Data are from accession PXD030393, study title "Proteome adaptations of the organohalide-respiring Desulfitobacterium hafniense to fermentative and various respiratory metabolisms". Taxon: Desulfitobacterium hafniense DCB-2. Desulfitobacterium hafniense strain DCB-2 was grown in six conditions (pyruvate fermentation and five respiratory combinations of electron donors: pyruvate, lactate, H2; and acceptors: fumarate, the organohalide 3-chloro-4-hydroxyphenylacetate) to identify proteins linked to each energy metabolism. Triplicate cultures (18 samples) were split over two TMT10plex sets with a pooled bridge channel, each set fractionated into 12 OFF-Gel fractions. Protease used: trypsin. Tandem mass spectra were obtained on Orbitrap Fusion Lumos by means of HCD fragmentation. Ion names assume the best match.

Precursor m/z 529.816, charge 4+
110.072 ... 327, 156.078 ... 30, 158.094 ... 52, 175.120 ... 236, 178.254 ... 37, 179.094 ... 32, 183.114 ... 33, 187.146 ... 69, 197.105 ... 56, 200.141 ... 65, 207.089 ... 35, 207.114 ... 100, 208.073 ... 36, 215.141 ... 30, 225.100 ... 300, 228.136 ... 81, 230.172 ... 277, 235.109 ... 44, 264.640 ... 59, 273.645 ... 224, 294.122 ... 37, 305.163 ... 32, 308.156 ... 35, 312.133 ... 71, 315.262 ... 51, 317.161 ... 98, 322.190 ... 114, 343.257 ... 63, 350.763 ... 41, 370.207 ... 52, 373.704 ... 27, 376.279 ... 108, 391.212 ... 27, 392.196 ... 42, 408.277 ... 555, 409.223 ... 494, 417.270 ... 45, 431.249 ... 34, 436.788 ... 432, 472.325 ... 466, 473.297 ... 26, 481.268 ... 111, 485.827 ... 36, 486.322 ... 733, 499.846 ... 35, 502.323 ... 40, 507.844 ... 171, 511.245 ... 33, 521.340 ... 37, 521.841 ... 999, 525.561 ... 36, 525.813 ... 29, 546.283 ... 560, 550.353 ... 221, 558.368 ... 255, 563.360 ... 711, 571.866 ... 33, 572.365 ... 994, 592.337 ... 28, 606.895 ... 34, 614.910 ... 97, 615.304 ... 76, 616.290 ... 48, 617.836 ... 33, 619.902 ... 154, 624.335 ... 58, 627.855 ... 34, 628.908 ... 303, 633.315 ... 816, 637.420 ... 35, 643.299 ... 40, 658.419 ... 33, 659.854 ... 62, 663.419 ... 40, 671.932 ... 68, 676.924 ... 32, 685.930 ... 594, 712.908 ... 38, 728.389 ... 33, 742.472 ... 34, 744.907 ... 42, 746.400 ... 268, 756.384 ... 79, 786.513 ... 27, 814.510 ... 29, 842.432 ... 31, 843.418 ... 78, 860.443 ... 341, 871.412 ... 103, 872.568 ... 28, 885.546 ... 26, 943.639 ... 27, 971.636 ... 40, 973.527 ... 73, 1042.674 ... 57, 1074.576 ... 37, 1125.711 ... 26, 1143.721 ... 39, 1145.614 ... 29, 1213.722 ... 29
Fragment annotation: y1 at 175.12, y2 at 322.19, y3 at 409.22, y4 at 546.28, y4²⁺ at 273.65, y5 at 633.32, y5²⁺ at 317.16, y6 at 746.40, y6²⁺ at 373.70, y7 at 860.44, y8 at 973.53, y9 at 1074.58, y10 at 1145.61, b1 at 343.26, b2²⁺ at 350.76, b3²⁺ at 408.28, b4 at 872.57, b4²⁺ at 436.79, b5 at 971.64, b5²⁺ at 486.32, b6 at 1042.67, b6²⁺ at 521.84, b7 at 1143.72, b7²⁺ at 572.37, b8²⁺ at 628.91, b9²⁺ at 685.93, b10²⁺ at 742.47, y1-NH3 at 158.09, y2-NH3 at 305.16, y3-H2O at 391.21, y3-NH3 at 392.20, y4-H2O²⁺ at 264.64, y5-H2O at 615.30, y5-NH3 at 616.29, y5-H2O²⁺ at 308.16, y6-H2O at 728.39, y7-H2O at 842.43, y7-NH3 at 843.42, b7-H2O at 1125.71, b7-H2O²⁺ at 563.36, b8-H2O²⁺ at 619.90, b9-H2O²⁺ at 676.92, a1 at 315.26, a5 at 943.64, parent-NH3⁴⁺ at 525.56, int. TL-CO at 187.15, int. SH-CO at 197.11, int. LN-CO at 200.14, int. SH-H2O at 207.09, int. SF-CO at 207.11, int. TL at 215.14, int. SH at 225.10, int. LN at 228.14, int. SF at 235.11, int. SHS-H2O at 294.12, int. SHS at 312.13, int. K[TMT6plex]D at 473.30, imm. H at 110.07, cleaved tag at 230.17, parent-NH3⁴⁺ 13C at 525.81
Candidates: {"[TMT6plex]-IK[TMT6plex]DGVATLNLSHSFR": "very strong, 99%"}
Mods: a TMT 6/10/11-plex tag on the N-terminus and a TMT 6/10/11-plex tag on K2; Formula: C89[13C]8H160N24[15N]2O26; Calculated mass: 2115.2206 Da; Matched intensity: 80%; Cleavages seen: 14 of 14